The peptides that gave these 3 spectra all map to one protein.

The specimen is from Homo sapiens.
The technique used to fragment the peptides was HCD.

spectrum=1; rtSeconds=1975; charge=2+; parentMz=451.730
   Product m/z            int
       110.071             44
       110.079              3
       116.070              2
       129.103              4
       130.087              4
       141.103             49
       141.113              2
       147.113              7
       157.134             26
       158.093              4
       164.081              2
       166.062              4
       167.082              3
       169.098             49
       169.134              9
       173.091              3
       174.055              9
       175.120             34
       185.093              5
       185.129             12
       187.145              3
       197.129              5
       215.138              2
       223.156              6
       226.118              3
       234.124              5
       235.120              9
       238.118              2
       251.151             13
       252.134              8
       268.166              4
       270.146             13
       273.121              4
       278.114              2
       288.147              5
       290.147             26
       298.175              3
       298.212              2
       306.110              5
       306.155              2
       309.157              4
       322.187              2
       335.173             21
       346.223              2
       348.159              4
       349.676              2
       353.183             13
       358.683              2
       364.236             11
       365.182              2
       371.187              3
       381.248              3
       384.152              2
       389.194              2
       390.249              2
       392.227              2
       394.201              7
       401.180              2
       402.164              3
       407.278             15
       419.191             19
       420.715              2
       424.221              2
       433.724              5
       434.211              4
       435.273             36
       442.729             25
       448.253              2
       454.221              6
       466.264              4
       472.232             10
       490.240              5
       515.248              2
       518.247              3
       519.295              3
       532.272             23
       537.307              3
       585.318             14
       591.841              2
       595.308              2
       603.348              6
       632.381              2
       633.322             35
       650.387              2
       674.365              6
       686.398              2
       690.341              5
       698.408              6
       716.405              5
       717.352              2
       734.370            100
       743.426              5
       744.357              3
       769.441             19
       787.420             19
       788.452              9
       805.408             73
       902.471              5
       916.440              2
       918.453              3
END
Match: PATTLEDR (prob. 90%)
Ion assignments: 141.103 a2 | 158.093 y1-NH3 | 169.098 b2 | 173.091 internal-AT | 175.120 y1 | 187.145 internal-TL-CO | 197.129 internal-TL-H2O | 215.138 internal-TL | 252.134 b3-H2O | 270.146 b3 | 273.121 y2-NH3 | 290.147 y2 | 353.183 b4-H2O | 358.683 y6-H2O^2 | 394.201 y7-H2O^2 | 401.180 y3-H2O | 402.164 y3-NH3 | 419.191 y3 | 442.729 parent-H2O^2 | 466.264 b5-H2O | 515.248 y4-NH3 | 532.272 y4 | 595.308 b6-H2O | 633.322 y5 | 734.370 y6 | 805.408 y7

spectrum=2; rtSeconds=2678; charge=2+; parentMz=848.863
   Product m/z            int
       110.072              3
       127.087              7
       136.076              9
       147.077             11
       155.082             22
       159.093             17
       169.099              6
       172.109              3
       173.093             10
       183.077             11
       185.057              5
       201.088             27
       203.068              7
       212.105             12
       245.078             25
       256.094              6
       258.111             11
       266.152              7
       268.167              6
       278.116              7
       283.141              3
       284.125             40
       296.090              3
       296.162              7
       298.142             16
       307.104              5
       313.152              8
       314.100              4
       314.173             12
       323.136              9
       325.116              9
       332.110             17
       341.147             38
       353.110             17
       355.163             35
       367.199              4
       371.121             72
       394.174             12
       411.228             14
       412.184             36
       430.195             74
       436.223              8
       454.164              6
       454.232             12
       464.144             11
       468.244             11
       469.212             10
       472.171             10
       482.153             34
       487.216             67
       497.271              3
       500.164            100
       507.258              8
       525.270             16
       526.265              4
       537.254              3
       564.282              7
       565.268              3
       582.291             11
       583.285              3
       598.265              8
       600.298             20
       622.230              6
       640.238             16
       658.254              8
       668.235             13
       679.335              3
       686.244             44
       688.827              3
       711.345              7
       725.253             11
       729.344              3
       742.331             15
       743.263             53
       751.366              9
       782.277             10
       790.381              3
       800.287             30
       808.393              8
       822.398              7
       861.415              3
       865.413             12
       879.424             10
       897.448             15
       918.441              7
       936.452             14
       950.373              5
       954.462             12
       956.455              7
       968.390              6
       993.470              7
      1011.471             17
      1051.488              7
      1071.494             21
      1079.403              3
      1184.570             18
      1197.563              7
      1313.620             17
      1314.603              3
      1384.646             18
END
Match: [-17.0265]-QGSDEWGGPAELGPGEAG (prob. 99%)
Ion assignments: 127.087 internal-GP-CO | 147.077 y2 | 155.082 internal-GP | 159.093 Imm-W | 169.099 internal-PA | 173.093 internal-AE-CO | 183.077 internal-AE-H2O | 185.057 internal-SD-H2O | 201.088 internal-AE | 203.068 internal-SD | 212.105 internal-GGP | 245.078 internal-DE | 256.094 b3 | 258.111 y3-H2O | 268.167 internal-LGP | 283.141 internal-GGPA | 284.125 internal-PGE | 296.162 internal-AEL-H2O | 298.142 internal-PAE | 314.100 internal-SDE-H2O | 314.173 internal-AEL | 332.110 internal-SDE | 341.147 internal-GPGE | 353.110 b4-H2O | 355.163 internal-GPAE | 371.121 b4 | 411.228 internal-PAEL | 412.184 y5-H2O | 430.195 y5 | 468.244 internal-PAELG | 469.212 y6-H2O | 472.171 a5 | 482.153 b5-H2O | 487.216 y6 | 500.164 b5 | 582.291 y7-H2O | 600.298 y7 | 658.254 a6 | 668.235 b6-H2O | 686.244 b6 | 725.253 b7-H2O | 729.344 y8 | 743.263 b7 | 782.277 b8-H2O | 800.287 b8 | 879.424 y10-H2O | 936.452 y11-H2O | 950.373 b10-H2O | 954.462 y11 | 968.390 b10 | 993.470 y12-H2O | 1011.471 y12 | 1079.403 b11-H2O | 1197.563 y13

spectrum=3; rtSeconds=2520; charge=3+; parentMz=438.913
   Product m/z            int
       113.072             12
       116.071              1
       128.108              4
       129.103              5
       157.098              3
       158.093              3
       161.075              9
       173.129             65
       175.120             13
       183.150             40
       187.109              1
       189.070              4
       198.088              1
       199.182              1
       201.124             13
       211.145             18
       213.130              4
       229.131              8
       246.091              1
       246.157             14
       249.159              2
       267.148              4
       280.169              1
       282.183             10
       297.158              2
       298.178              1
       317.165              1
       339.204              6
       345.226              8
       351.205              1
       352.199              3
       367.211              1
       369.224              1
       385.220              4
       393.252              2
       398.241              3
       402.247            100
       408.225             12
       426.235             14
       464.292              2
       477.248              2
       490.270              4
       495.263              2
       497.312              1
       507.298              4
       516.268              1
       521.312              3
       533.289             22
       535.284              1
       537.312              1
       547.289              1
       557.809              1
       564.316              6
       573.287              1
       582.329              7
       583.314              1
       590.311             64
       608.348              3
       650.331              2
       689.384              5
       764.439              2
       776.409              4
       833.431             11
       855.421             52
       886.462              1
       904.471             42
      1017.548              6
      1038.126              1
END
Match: SLPIAGSVGMGVAR (prob. 99%)
Ion assignments: 129.103 internal-VG-CO | 157.098 internal-VG | 158.093 y1-NH3 | 161.075 internal-GM-CO | 173.129 a2 | 175.120 y1 | 183.150 internal-LP-CO | 187.109 internal-SV | 189.070 internal-GM | 201.124 b2 | 211.145 internal-LP | 229.131 y2-NH3 | 246.091 internal-GMG | 246.157 y2 | 267.148 y5^2 | 280.169 b3-H2O | 282.183 internal-PIA | 298.178 b3 | 339.204 internal-PIAG | 345.226 y3 | 385.220 y4-NH3 | 393.252 b4-H2O | 402.247 y4 | 426.235 internal-PIAGS | 464.292 b5-H2O | 516.268 y5-NH3 | 521.312 b6-H2O | 533.289 y5 | 557.809 y12^2 | 573.287 y6-NH3 | 590.311 y6 | 608.348 b7-H2O | 689.384 y7 | 764.439 b9-H2O | 776.409 y8 | 833.431 y9 | 886.462 y10-H2O | 904.471 y10 | 1017.548 y11

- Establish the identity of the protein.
  Protein Smaug homolog 2 (SAMD4B, Q5PRF9).

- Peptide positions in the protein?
  PATTLEDR (133-140), QGSDEWGGPAELGPGEAG (170-187), SLPIAGSVGMGVAR (557-570).

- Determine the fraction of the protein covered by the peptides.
  40 out of 694 residues (6%).